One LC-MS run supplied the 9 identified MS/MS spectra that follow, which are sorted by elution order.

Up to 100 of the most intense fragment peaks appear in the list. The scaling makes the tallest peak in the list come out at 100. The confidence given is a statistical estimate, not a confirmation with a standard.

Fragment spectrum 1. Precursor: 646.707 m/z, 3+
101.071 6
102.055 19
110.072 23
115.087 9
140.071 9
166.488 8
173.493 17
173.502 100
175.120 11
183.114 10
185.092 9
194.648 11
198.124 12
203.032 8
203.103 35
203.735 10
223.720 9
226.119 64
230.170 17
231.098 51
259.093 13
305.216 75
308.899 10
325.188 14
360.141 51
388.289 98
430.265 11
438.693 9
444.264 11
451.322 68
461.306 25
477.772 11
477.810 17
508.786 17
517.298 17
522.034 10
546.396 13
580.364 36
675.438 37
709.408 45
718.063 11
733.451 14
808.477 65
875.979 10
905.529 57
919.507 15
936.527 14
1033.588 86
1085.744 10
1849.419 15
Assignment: TEELK[TMTpro]PQVEEK[TMTpro]
Confidence: confident
Could also be: -
Theoretical neutral mass: 1937.0967 Da
From protein: Ras GTPase-activating protein-binding protein 2 (G3bp2, P97379)
Precursor neutral mass: 1937.099 Da
Identified fragments:
| m/z | ion |
|---|---|
| 101.071 | Q immonium |
| 102.055 | E immonium |
| 198.124 | int(PQ-CO) |
| 203.103 | a2 |
| 226.119 | int(PQ) |
| 231.098 | b2 |
| 259.093 | int(EE) |
| 305.216 | whole tag |
| 325.188 | int(PQV) |
| 360.141 | b3 |
| 444.264 | b5-H2O^2 |
| 451.322 | y1 |
| 508.786 | y6-NH3^2 |
| 517.298 | y6^2 |
| 546.396 | int(LK[TMTpro]) |
| 580.364 | y2 |
| 675.438 | int(ELK[TMTpro]) |
| 709.408 | y3 |
| 733.451 | y7^2 |
| 808.477 | y4 |
| 905.529 | b5 |
| 919.507 | y5-NH3 |
| 936.527 | y5 |
| 1033.588 | y6 |

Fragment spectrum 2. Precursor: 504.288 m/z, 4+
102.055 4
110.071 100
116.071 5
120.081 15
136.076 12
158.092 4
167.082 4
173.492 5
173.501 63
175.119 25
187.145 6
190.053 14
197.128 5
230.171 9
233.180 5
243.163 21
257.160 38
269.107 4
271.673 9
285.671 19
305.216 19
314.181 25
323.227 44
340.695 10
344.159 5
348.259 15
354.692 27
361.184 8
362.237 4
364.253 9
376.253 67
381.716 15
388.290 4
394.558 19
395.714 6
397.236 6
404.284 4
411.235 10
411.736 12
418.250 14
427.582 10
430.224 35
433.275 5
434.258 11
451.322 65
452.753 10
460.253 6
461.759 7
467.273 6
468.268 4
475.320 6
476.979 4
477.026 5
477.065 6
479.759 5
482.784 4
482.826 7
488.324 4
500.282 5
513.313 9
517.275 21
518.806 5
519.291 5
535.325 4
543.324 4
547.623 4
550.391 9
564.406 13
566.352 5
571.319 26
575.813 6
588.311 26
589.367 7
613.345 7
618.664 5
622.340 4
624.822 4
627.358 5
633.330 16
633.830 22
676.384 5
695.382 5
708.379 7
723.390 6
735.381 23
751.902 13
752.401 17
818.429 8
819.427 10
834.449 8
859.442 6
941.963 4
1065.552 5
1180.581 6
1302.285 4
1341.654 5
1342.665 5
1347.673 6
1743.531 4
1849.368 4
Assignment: [TMTpro]-EHHITIDDPSLK[TMTpro] via the M+1 peak
Confidence: confident
Could also be: -
Theoretical neutral mass: 2012.1188 Da
From protein: Protein mono-ADP-ribosyltransferase PARP3 (Parp3, Q3ULW8)
Precursor neutral mass: 2013.123 Da (M+1 peak)
Identified fragments:
| m/z | ion |
|---|---|
| 102.055 | E immonium |
| 110.071 | H immonium |
| 305.216 | whole tag |
| 354.692 | b3^2 |
| 411.235 | b4^2 |
| 411.736 | b4^2 isotope |
| 434.258 | b1 |
| 451.322 | y1 |
| 452.753 | b5-H2O^2 |
| 461.759 | b5^2 |
| 543.324 | a2 |
| 564.406 | y2 |
| 571.319 | b2 |
| 575.813 | b7^2 |
| 633.330 | b8^2 |
| 633.830 | b8^2 isotope |
| 708.379 | b3 |

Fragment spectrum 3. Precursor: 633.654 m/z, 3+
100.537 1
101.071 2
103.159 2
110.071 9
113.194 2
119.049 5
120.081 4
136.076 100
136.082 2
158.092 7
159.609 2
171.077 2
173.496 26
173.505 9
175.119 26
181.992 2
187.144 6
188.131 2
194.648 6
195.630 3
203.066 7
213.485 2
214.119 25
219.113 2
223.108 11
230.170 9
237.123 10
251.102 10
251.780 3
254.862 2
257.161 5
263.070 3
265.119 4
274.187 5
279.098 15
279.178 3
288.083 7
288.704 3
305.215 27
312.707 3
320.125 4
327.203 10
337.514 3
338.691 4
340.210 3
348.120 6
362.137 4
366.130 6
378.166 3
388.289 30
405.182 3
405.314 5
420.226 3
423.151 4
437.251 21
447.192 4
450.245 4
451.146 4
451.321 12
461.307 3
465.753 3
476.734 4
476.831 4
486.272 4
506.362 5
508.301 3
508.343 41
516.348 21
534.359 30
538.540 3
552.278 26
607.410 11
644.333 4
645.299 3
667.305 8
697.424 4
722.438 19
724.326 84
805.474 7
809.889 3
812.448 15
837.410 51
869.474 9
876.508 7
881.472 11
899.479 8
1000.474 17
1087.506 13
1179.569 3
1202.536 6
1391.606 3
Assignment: K[TMTpro]TYDSYLGDDYVR
Confidence: fairly confident
Could also be: [TMTpro]-KTYDSYLGDDYVR (doubtful)
Theoretical neutral mass: 1897.9382 Da
From protein: Serotransferrin (TF, Q29443)
Precursor neutral mass: 1897.940 Da
Identified fragments (best match):
| m/z | ion |
|---|---|
| 136.076 | Y immonium |
| 158.092 | y1-NH3 |
| 175.119 | y1 |
| 203.066 | int(DS) |
| 223.108 | int(SY-CO) |
| 237.123 | int(TY-CO) |
| 251.102 | int(SY) |
| 257.161 | y2-NH3 |
| 265.119 | int(TY) |
| 274.187 | y2 |
| 279.098 | int(YD) |
| 288.083 | int(GDD) |
| 305.215 | whole tag |
| 340.210 | b3-H2O^2 |
| 348.120 | int(YDS-H2O) |
| 366.130 | int(YDS) |
| 378.166 | int(DYV) |
| 405.314 | a1 |
| 420.226 | y3-NH3 |
| 437.251 | y3 |
| 450.245 | b5^2 |
| 451.146 | int(GDDY) |
| 506.362 | a2 |
| 516.348 | b2-H2O |
| 534.359 | b2 |
| 552.278 | y4 |
| 667.305 | y5 |
| 697.424 | b3 |
| 724.326 | y6 |
| 812.448 | b4 |
| 837.410 | y7 |
| 881.472 | b5-H2O |
| 899.479 | b5 |
| 1000.474 | y8 |
| 1087.506 | y9 |
| 1202.536 | y10 |

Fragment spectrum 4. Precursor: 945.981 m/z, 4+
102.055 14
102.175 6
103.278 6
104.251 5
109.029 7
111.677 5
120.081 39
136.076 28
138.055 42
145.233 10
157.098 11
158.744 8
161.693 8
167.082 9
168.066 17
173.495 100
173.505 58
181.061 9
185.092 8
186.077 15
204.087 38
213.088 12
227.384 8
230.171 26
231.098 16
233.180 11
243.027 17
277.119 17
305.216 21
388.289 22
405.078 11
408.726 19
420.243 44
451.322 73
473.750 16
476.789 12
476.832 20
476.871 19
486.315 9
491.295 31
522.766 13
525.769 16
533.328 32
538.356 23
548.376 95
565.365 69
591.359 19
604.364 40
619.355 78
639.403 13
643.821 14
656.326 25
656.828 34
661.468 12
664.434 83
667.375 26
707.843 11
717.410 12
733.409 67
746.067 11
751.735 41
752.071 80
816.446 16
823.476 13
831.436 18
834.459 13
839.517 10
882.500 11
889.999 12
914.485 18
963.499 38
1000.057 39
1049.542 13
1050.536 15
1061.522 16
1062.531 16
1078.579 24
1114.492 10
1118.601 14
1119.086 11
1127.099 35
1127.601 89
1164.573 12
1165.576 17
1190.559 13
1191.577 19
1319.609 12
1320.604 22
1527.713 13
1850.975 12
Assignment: [TMTpro]-DIAETESNFESPPGNNEEK[TMTpro]DESLTSK[TMTpro] via the M+1 peak
Confidence: confident
Could also be: -
Theoretical neutral mass: 3778.8843 Da
From protein: Inactive tyrosine-protein kinase PEAK1 (Peak1, Q69Z38)
Precursor neutral mass: 3779.895 Da (M+1 peak)
Identified fragments:
| m/z | ion |
|---|---|
| 102.055 | E immonium |
| 120.081 | F immonium |
| 305.216 | whole tag |
| 420.243 | b1 |
| 451.322 | y1 |
| 533.328 | b2 |
| 538.356 | y2 |
| 604.364 | b3 |
| 639.403 | y3 |
| 733.409 | b4 |
| 751.735 | y15^3 |
| 752.071 | y15^3 isotope |
| 816.446 | b5-H2O |
| 834.459 | b5 |
| 839.517 | y5 |
| 963.499 | b6 |
| 1050.536 | b7 |
| 1078.579 | y14^2 |
| 1127.099 | y15^2 |
| 1127.601 | y15^2 isotope |
| 1164.573 | b8 |
| 1165.576 | b8 isotope |
| 1527.713 | b11 |

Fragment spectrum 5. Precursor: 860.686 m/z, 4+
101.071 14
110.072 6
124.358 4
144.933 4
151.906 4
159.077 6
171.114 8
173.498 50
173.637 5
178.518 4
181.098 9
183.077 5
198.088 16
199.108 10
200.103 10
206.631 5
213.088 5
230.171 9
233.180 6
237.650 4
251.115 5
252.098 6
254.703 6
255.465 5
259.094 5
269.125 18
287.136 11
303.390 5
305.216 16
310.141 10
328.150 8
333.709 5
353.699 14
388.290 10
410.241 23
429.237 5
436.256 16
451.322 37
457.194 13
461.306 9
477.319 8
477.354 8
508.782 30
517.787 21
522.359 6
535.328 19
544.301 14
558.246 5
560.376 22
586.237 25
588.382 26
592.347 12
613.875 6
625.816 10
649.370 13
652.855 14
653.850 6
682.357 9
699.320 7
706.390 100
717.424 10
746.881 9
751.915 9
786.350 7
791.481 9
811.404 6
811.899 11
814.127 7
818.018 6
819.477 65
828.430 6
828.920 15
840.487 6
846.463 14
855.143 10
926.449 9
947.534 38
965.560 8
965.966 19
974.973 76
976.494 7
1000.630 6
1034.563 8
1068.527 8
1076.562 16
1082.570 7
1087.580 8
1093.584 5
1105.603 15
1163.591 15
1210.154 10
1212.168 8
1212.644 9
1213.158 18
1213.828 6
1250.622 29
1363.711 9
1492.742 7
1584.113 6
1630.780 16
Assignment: [TMTpro]-MVGGGLQSAQASVPTEEELSSTEEEHK[TMTpro] via the M+1 peak
Confidence: confident
Could also be: -
Theoretical neutral mass: 3437.7117 Da
From protein: Tyrosine-protein phosphatase non-receptor type 1 (Ptpn1, P35821)
Precursor neutral mass: 3438.715 Da (M+1 peak)
Identified fragments:
| m/z | ion |
|---|---|
| 101.071 | Q immonium |
| 110.072 | H immonium |
| 159.077 | int(SA) |
| 171.114 | int(GL) |
| 181.098 | int(PT-H2O) |
| 199.108 | int(PT) |
| 200.103 | int(AQ) |
| 259.094 | int(EE) |
| 269.125 | int(QSA-H2O) |
| 287.136 | int(QSA) |
| 305.216 | whole tag |
| 310.141 | int(PTE-H2O) |
| 328.150 | int(PTE) |
| 436.256 | b1 |
| 451.322 | y1 |
| 457.194 | int(PTEE) |
| 535.328 | b2 |
| 586.237 | int(PTEEE) |
| 588.382 | y2 |
| 592.347 | b3 |
| 625.816 | y8^2 |
| 649.370 | b4 |
| 682.357 | y9^2 |
| 699.320 | int(PTEEEL) |
| 706.390 | b5 |
| 717.424 | y3 |
| 746.881 | y10^2 |
| 791.481 | a6 |
| 811.404 | y11^2 |
| 811.899 | y11^2 isotope |
| 819.477 | b6 |
| 846.463 | y4 |
| 926.449 | y13^2 |
| 947.534 | b7 |
| 965.966 | y14-H2O^2 |
| 974.973 | y14^2 |
| 1034.563 | b8 |
| 1076.562 | y6 |
| 1105.603 | b9 |
| 1163.591 | y7 |
| 1250.622 | y8 |
| 1363.711 | y9 |
| 1492.742 | y10 |

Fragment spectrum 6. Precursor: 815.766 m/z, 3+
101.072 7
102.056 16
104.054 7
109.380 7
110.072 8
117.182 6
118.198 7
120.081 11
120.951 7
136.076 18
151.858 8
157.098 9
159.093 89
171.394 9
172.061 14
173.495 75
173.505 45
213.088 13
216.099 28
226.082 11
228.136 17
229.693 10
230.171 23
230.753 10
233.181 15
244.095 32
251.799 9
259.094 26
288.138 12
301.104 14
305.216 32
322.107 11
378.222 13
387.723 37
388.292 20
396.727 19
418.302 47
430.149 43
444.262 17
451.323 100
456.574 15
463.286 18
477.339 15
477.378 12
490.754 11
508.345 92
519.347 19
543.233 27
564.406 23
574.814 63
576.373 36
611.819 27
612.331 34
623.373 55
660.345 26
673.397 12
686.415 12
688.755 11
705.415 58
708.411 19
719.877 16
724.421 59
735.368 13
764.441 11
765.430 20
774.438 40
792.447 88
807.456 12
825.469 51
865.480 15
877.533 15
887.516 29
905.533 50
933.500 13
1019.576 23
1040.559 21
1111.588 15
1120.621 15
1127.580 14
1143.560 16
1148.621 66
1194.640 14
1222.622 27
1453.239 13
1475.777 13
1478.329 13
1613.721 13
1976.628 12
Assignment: [TMTpro]-SALQ[Deamidated]SINEWASQTTDGK[TMTpro]
Confidence: confident
Could also be: -
Theoretical neutral mass: 2444.2680 Da
From protein: Serpin H1 (Serpinh1, P19324)
Precursor neutral mass: 2444.276 Da
Identified fragments:
| m/z | ion |
|---|---|
| 101.072 | Q immonium |
| 102.056 | E immonium |
| 159.093 | W immonium |
| 216.099 | int(SQ) |
| 226.082 | int(NE-H2O) |
| 228.136 | int(IN) |
| 244.095 | int(NE) |
| 305.216 | whole tag |
| 451.323 | y1 |
| 463.286 | b2 |
| 508.345 | y2 |
| 576.373 | b3 |
| 623.373 | y3 |
| 705.415 | b4 |
| 724.421 | y4 |
| 774.438 | b5-H2O |
| 792.447 | b5 |
| 807.456 | y5-H2O |
| 825.469 | y5 |
| 877.533 | a6 |
| 887.516 | b6-H2O |
| 905.533 | b6 |
| 1019.576 | b7 |
| 1040.559 | y7 |
| 1120.621 | a8 |
| 1148.621 | b8 |

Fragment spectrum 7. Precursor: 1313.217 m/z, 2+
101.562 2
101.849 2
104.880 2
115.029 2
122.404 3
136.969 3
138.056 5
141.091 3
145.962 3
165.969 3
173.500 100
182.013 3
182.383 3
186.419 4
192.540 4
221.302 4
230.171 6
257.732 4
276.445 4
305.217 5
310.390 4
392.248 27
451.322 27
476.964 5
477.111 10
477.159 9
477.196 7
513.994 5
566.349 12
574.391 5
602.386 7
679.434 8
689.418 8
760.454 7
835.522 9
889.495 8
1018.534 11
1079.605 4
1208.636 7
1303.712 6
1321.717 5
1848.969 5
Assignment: [TMTpro]-SPLSAEELTAIEDEGVLDK[TMTpro] via the M+1 peak
Confidence: confident
Could also be: -
Theoretical neutral mass: 2623.4089 Da
From protein: Smoothelin (Smtn, Q921U8)
Precursor neutral mass: 2624.419 Da (M+1 peak)
Identified fragments:
| m/z | ion |
|---|---|
| 305.217 | whole tag |
| 392.248 | b1 |
| 451.322 | y1 |
| 566.349 | y2 |
| 574.391 | a3 |
| 602.386 | b3 |
| 679.434 | y3 |
| 689.418 | b4 |
| 760.454 | b5 |
| 835.522 | y5 |
| 889.495 | b6 |
| 1018.534 | b7 |
| 1208.636 | y8 |
| 1303.712 | b10 |
| 1321.717 | y9 |

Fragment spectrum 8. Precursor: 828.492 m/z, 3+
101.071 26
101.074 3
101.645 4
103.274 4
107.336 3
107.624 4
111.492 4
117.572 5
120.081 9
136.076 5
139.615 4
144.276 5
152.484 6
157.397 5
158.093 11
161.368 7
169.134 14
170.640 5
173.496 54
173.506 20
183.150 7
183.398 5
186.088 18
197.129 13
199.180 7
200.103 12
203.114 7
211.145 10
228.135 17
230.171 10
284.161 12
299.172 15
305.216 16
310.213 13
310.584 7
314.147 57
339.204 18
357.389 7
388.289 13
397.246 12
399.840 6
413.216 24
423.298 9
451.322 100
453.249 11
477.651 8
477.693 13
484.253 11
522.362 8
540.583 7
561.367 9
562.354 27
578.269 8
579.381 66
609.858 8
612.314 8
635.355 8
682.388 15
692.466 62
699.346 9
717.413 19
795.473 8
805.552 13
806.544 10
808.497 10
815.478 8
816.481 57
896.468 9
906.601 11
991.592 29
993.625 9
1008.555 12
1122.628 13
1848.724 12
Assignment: NAQVAQSPVLLLGGAASTLLQK[TMTpro]
Confidence: confident
Could also be: -
Theoretical neutral mass: 2482.4444 Da
From protein: 2-hydroxyacyl-CoA lyase 2 (Ilvbl, Q8BU33)
Precursor neutral mass: 2482.454 Da
Identified fragments:
| m/z | ion |
|---|---|
| 101.071 | Q immonium |
| 158.093 | a2 |
| 169.134 | int(PV-CO) |
| 186.088 | b2 |
| 197.129 | int(PV) |
| 200.103 | int(AQ) |
| 228.135 | int(QV) |
| 284.161 | int(SPV) |
| 299.172 | int(AQV) |
| 305.216 | whole tag |
| 310.213 | int(PVL) |
| 314.147 | b3 |
| 397.246 | int(SPVL) |
| 413.216 | b4 |
| 423.298 | int(PVLL) |
| 451.322 | y1 |
| 484.253 | b5 |
| 561.367 | y2-H2O |
| 562.354 | y2-NH3 |
| 579.381 | y2 |
| 612.314 | b6 |
| 692.466 | y3 |
| 699.346 | b7 |
| 805.552 | y4 |
| 906.601 | y5 |
| 993.625 | y6 |
| 1008.555 | b10 |

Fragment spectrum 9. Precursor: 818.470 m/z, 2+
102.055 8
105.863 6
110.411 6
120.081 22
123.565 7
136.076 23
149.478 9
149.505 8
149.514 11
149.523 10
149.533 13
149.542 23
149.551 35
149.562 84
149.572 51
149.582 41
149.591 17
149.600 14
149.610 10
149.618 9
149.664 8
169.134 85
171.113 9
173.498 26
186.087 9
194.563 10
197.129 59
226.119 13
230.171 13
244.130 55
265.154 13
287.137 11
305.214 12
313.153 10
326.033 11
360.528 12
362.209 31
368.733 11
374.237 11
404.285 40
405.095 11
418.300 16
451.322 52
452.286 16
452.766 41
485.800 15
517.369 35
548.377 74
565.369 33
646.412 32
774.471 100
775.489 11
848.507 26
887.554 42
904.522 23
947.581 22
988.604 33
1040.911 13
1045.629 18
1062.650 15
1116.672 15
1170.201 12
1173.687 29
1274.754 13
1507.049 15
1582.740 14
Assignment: [TMTpro]-VLEQLTGQTPVF
Confidence: confident
Could also be: -
Theoretical neutral mass: 1634.9204 Da
From protein: Large ribosomal subunit protein uL5 (Rpl11, Q9CXW4)
Precursor neutral mass: 1634.925 Da
Termini: one end was not made by the enzyme
Identified fragments:
| m/z | ion |
|---|---|
| 102.055 | E immonium |
| 120.081 | F immonium |
| 265.154 | y2 |
| 287.137 | int(TGQ) |
| 305.214 | whole tag |
| 362.209 | y3 |
| 404.285 | b1 |
| 517.369 | b2 |
| 646.412 | b3 |
| 774.471 | b4 |
| 887.554 | b5 |
| 988.604 | b6 |
| 1045.629 | b7 |
| 1173.687 | b8 |

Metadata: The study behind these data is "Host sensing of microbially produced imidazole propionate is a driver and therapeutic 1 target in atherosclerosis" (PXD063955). The sample was taken from Mus musculus. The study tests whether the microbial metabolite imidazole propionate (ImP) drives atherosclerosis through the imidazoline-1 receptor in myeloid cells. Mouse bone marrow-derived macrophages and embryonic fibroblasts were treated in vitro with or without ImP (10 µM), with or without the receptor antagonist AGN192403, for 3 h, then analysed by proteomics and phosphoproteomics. Protease used: trypsin. Acquired on Orbitrap Fusion with HCD.